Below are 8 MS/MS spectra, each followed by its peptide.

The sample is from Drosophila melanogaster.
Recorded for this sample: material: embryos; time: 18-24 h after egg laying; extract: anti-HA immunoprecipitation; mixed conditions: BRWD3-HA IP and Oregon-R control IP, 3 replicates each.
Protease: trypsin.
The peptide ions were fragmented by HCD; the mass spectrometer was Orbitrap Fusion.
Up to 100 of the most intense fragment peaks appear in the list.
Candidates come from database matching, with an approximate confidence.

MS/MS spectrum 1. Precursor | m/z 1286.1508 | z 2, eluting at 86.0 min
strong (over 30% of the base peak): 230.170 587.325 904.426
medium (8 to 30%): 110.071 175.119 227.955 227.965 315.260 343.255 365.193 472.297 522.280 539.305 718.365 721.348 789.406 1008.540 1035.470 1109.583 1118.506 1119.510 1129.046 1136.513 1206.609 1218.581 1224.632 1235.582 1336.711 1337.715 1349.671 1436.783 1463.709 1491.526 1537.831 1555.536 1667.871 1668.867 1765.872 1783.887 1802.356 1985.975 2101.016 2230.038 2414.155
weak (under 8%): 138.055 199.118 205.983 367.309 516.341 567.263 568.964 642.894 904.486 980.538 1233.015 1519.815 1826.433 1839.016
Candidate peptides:
1) [TMT6plex]-IEDMADMTVLNTPC[Carbamidomethyl]VLHNLR [confident, 99%]
Monoisotopic mass: 2570.2858 Da
Explained peaks: 110.071 = imm. H; 175.119 = y1; 230.170 = cleaved tag; 315.260 = a1; 343.255 = b1; 365.193 = internal-LHN; 472.297 = b2; 522.280 = y4-NH3; 539.305 = y4; 587.325 = b3; 718.365 = b4; 721.348 = internal-PC[Carbamidomethyl]VLHN; 789.406 = b5; 904.426 = b6; 1008.540 = y8; 1035.470 = b7; 1109.583 = y9; 1118.506 = b8-H2O; 1119.510 = b8-H2O 13C; 1136.513 = b8; 1206.609 = y10-NH3; 1235.582 = b9; 1336.711 = y11; 1519.815 = y13-NH3; 1667.871 = y14; 1765.872 = y15-NH3

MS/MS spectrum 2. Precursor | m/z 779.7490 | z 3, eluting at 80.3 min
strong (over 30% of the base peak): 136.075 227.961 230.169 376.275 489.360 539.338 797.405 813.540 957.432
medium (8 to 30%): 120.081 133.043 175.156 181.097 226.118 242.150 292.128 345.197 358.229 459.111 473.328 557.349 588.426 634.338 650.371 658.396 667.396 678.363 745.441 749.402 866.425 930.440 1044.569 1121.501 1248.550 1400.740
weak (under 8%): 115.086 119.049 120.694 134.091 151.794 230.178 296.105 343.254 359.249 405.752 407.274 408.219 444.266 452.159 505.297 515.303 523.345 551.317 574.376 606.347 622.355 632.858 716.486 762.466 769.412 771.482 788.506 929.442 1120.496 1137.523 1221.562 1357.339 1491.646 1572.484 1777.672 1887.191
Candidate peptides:
1) [TMT6plex]-QFEYC[Carbamidomethyl]YQLYPQVLK[TMT6plex] [confident, 99%]
Monoisotopic mass: 2336.2281 Da
Explained peaks: 120.081 = imm. F; 133.043 = imm. C(cam); 136.075 = imm. Y; 230.169 = cleaved tag; 358.229 = b1; 359.249 = y1-NH3; 376.275 = y1; 407.274 = y5(2+); 452.159 = internal-C[Carbamidomethyl]YQ; 489.360 = y2; 505.297 = b2; 588.426 = y3; 606.347 = a3; 634.338 = b3; 716.486 = y4; 769.412 = a4; 797.405 = b4; 813.540 = y5; 929.442 = a5; 957.432 = b5; 1120.496 = b6; 1248.550 = b7

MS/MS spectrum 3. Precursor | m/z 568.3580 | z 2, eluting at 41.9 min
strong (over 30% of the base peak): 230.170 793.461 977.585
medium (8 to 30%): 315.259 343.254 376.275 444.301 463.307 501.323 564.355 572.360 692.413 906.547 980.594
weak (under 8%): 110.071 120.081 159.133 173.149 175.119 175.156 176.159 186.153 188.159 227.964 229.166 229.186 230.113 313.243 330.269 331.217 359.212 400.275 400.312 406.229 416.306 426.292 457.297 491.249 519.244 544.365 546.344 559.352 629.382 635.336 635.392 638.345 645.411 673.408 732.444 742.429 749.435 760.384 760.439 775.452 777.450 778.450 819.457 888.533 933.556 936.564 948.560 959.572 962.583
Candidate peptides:
1) [TMT6plex]-ITGATSK[TMT6plex] [confident, 99%]
Monoisotopic mass: 1134.7014 Da
Explained peaks: 230.113 = internal-TGA; 230.170 = cleaved tag; 315.259 = a1; 343.254 = b1; 376.275 = y1; 416.306 = a2; 426.292 = b2-H2O; 444.301 = b2; 463.307 = y2; 501.323 = b3; 544.365 = a4; 546.344 = y3-H2O; 559.352 = prec-H2O(2+); 564.355 = y3; 572.360 = b4; 635.392 = y4; 645.411 = a5; 673.408 = b5; 692.413 = y5; 732.444 = a6; 742.429 = b6-H2O; 760.439 = b6; 775.452 = y6-H2O; 793.461 = y6

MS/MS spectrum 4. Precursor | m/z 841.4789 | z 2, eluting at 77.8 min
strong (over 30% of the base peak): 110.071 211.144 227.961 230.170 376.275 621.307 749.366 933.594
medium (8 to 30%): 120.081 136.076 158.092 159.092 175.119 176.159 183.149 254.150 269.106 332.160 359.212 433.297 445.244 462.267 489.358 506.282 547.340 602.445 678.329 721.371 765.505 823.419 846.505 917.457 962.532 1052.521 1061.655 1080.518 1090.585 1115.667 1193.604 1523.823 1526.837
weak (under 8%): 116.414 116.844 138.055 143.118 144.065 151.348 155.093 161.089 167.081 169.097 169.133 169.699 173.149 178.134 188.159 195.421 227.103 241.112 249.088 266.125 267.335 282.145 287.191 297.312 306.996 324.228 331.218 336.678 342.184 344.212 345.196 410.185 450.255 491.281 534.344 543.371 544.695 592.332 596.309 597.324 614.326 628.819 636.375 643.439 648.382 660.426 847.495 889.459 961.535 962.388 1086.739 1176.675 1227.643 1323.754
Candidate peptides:
1) [TMT6plex]-EFDGAPAYLLK[TMT6plex] [confident, 99%]
Monoisotopic mass: 1680.9493 Da
Explained peaks: 120.081 = imm. F; 136.076 = imm. Y; 230.170 = cleaved tag; 331.218 = a1; 332.160 = internal-PAY; 359.212 = b1; 376.275 = y1; 445.244 = internal-PAYL; 489.358 = y2; 506.282 = b2; 602.445 = y3; 621.307 = b3; 678.329 = b4; 721.371 = a5; 749.366 = b5; 765.505 = y4; 889.459 = a7; 917.457 = b7; 933.594 = y6; 1052.521 = a8; 1061.655 = y8; 1080.518 = b8; 1176.675 = y9; 1193.604 = b9; 1323.754 = y10

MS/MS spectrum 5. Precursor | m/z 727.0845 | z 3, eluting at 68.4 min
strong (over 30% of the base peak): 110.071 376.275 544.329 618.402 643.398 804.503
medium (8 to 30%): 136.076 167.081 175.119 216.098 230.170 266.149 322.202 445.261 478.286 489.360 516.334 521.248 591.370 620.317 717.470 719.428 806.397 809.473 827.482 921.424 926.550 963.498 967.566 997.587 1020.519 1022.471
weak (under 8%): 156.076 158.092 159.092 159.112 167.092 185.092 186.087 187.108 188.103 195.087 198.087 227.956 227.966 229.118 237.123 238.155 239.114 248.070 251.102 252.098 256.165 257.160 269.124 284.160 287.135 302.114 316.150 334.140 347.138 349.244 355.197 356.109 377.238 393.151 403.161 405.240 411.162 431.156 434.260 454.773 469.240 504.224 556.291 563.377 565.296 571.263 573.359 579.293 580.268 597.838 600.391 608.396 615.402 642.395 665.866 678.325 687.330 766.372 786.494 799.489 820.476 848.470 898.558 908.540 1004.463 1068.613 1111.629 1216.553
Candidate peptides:
1) [TMT6plex]-SQVVPSVANTYSVEIK[TMT6plex] [confident, 99%]
Monoisotopic mass: 2178.2302 Da
Explained peaks: 136.076 = imm. Y; 158.092 = internal-AN-CO; 159.112 = internal-SV-CO; 167.081 = internal-PS-H2O; 185.092 = internal-PS; 186.087 = internal-AN; 187.108 = internal-SV; 188.103 = internal-NT-CO; 198.087 = internal-NT-H2O; 216.098 = internal-NT; 229.118 = internal-VE; 230.170 = cleaved tag; 251.102 = internal-YS; 266.149 = internal-VPS-H2O; 269.124 = internal-ANT-H2O; 284.160 = internal-VPS; 287.135 = internal-ANT; 316.150 = internal-SVE; 355.197 = internal-PSVA; 376.275 = y1; 445.261 = b2; 469.240 = internal-PSVAN; 489.360 = y2; 516.334 = a3; 544.329 = b3; 600.391 = y3-H2O; 615.402 = a4; 618.402 = y3; 643.398 = b4; 717.470 = y4; 786.494 = y5-H2O; 799.489 = a6; 804.503 = y5; 809.473 = b6-H2O; 827.482 = b6; 898.558 = a7; 908.540 = b7-H2O; 926.550 = b7; 967.566 = y6; 997.587 = b8; 1068.613 = y7; 1111.629 = b9

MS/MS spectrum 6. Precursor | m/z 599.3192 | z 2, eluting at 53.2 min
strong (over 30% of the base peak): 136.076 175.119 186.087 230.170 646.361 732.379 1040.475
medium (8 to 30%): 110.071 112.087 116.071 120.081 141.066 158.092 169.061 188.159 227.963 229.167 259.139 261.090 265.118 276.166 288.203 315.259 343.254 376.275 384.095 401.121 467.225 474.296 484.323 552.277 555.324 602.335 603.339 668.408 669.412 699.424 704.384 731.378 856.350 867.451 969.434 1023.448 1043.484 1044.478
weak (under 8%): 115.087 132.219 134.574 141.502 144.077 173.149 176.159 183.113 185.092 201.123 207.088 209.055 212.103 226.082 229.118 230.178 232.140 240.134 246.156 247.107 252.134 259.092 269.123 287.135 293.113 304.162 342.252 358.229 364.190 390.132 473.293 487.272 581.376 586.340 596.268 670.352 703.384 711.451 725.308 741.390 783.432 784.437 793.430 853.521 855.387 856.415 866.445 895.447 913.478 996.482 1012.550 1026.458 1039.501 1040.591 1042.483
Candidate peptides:
1) [TMT6plex]-LSTDFETR [fairly confident, 95%]
Monoisotopic mass: 1196.6240 Da
Explained peaks: 112.087 = imm. R-NH3; 120.081 = imm. F; 158.092 = y1-NH3; 175.119 = y1; 230.170 = cleaved tag; 259.139 = y2-NH3; 276.166 = y2; 315.259 = a1; 343.254 = b1; 552.277 = y4; 646.361 = b4; 793.430 = b5; 855.387 = y7

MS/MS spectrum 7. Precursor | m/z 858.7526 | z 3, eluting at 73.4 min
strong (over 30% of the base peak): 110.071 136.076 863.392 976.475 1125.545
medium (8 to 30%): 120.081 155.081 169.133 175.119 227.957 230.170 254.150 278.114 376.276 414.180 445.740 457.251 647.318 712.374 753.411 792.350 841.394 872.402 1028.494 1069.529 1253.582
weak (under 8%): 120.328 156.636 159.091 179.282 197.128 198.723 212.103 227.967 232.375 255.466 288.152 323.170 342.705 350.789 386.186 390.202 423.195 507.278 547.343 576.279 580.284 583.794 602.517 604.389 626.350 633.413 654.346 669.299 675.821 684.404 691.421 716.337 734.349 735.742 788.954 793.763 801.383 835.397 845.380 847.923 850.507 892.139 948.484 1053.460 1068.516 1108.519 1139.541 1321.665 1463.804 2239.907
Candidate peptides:
1) [TMT6plex]-C[Carbamidomethyl]WASEIYNPVPGVC[Carbamidomethyl]PSAPANR [confident, 99%]
Monoisotopic mass: 2573.2358 Da
Explained peaks: 136.076 = imm. Y; 155.081 = internal-PG; 159.091 = imm. W; 169.133 = internal-PV-CO; 175.119 = y1; 197.128 = internal-PV; 212.103 = internal-NP; 230.170 = cleaved tag; 254.150 = internal-VPG; 278.114 = internal-YN; 390.202 = b1; 414.180 = internal-PGVC[Carbamidomethyl]; 457.251 = y4; 576.279 = b2; 647.318 = b3; 712.374 = y7; 716.337 = b4-H2O; 734.349 = b4; 835.397 = a5; 845.380 = b5-H2O; 847.923 = y16-NH3(2+); 863.392 = b5; 872.402 = y8; 948.484 = a6; 976.475 = b6; 1028.494 = y10; 1108.519 = y11-NH3; 1125.545 = y11; 1139.541 = b7; 1253.582 = b8; 1321.665 = y13

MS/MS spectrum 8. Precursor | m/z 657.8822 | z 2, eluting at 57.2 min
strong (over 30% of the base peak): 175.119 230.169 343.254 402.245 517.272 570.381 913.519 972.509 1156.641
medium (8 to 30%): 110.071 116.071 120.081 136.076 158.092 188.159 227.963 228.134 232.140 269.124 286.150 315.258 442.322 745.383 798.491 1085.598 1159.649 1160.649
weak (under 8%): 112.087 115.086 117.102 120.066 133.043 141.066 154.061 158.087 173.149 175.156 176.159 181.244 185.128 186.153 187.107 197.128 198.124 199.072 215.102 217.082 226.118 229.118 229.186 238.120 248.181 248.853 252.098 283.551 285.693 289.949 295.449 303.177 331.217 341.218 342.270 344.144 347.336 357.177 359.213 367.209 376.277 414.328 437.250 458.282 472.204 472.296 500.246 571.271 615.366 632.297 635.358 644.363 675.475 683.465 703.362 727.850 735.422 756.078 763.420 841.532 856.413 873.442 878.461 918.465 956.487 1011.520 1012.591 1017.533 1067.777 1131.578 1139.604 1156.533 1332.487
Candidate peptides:
1) [TMT6plex]-IVQLDDVQR [confident, 99%]
Monoisotopic mass: 1313.7506 Da
Explained peaks: 112.087 = imm. R-NH3; 158.092 = y1-NH3; 175.119 = y1; 187.107 = internal-DV-CO; 215.102 = internal-DV; 228.134 = internal-VQ; 229.118 = internal-LD; 230.169 = cleaved tag; 286.150 = y2-NH3; 303.177 = y2; 315.258 = a1; 341.218 = internal-VQL; 343.254 = b1; 344.144 = internal-LDD; 357.177 = internal-QLD; 402.245 = y3; 414.328 = a2; 442.322 = b2; 472.204 = internal-QLDD; 500.246 = y4-NH3; 517.272 = y4; 570.381 = b3; 632.297 = y5; 683.465 = b4; 745.383 = y6; 798.491 = b5; 856.413 = y7-NH3; 873.442 = y7; 913.519 = b6; 972.509 = y8; 1012.591 = b7